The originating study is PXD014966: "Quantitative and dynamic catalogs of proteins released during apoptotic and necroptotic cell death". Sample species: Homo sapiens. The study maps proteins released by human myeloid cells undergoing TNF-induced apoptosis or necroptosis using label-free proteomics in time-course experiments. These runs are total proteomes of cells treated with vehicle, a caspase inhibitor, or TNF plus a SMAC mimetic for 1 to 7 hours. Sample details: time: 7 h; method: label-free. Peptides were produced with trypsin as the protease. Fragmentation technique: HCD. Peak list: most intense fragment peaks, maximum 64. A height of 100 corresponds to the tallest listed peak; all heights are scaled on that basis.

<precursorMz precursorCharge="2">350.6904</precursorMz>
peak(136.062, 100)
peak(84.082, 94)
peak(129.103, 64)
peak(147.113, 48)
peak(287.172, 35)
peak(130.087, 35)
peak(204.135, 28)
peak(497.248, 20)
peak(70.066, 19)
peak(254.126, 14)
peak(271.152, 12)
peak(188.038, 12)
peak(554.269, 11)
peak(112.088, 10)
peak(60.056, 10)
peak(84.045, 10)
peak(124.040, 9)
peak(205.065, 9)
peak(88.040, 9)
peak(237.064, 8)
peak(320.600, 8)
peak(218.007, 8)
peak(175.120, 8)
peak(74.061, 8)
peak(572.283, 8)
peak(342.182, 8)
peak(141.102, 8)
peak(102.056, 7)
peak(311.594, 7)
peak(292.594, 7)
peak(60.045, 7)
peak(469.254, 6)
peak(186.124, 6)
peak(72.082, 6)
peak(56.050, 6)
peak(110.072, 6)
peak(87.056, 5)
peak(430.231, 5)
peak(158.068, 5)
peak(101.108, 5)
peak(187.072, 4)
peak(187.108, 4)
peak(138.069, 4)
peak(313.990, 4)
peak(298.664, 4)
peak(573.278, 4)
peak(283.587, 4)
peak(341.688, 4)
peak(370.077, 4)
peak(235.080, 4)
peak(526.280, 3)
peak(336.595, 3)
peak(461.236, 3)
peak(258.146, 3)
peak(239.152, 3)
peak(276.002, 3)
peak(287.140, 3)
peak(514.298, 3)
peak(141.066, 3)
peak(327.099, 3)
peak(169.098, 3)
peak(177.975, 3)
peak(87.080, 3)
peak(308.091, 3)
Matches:
1. RGGPEGK	moderate, 80%
2. something unlisted	very low, 20%
Neutral mass: 699.366 Da
Fragment matches:
peak(136.062, 100) <?>
peak(84.082, 94) <imm. K-17>
peak(129.103, 64) <y1-18>
peak(147.113, 48) <y1>
peak(287.172, 35) <?>
peak(130.087, 35) <y1-17>
peak(204.135, 28) <y2>
peak(497.248, 20) <b5>
peak(70.066, 19) <imm. P>
peak(254.126, 14) <b3-17>
peak(271.152, 12) <b3>
peak(188.038, 12) <?>
peak(554.269, 11) <b6>
peak(112.088, 10) <imm. R-17>
peak(60.056, 10) <?>
peak(84.045, 10) <imm. E-18>
peak(124.040, 9) <?>
peak(205.065, 9) <?>
peak(88.040, 9) <?>
peak(237.064, 8) <?>
peak(320.600, 8) <?>
peak(218.007, 8) <?>
peak(175.120, 8) <?>
peak(74.061, 8) <?>
peak(572.283, 8) <?>
peak(342.182, 8) <precursor-17(2+)>
peak(141.102, 8) <?>
peak(102.056, 7) <imm. E>
peak(311.594, 7) <?>
peak(292.594, 7) <?>
peak(60.045, 7) <?>
peak(469.254, 6) <a5>
peak(186.124, 6) <y2-18>
peak(72.082, 6) <?>
peak(56.050, 6) <?>
peak(110.072, 6) <?>
peak(87.056, 5) <?>
peak(430.231, 5) <y4>
peak(158.068, 5) <?>
peak(101.108, 5) <imm. K>
peak(187.072, 4) <?>
peak(187.108, 4) <y2-17>
peak(138.069, 4) <?>
peak(313.990, 4) <?>
peak(298.664, 4) <?>
peak(573.278, 4) <?>
peak(283.587, 4) <?>
peak(341.688, 4) <precursor-18(2+)>
peak(370.077, 4) <?>
peak(235.080, 4) <?>
peak(526.280, 3) <?>
peak(336.595, 3) <?>
peak(461.236, 3) <?>
peak(258.146, 3) <?>
peak(239.152, 3) <?>
peak(276.002, 3) <?>
peak(287.140, 3) <?>
peak(514.298, 3) <?>
peak(141.066, 3) <?>
peak(327.099, 3) <?>
peak(169.098, 3) <?>
peak(177.975, 3) <?>
peak(87.080, 3) <?>
peak(308.091, 3) <?>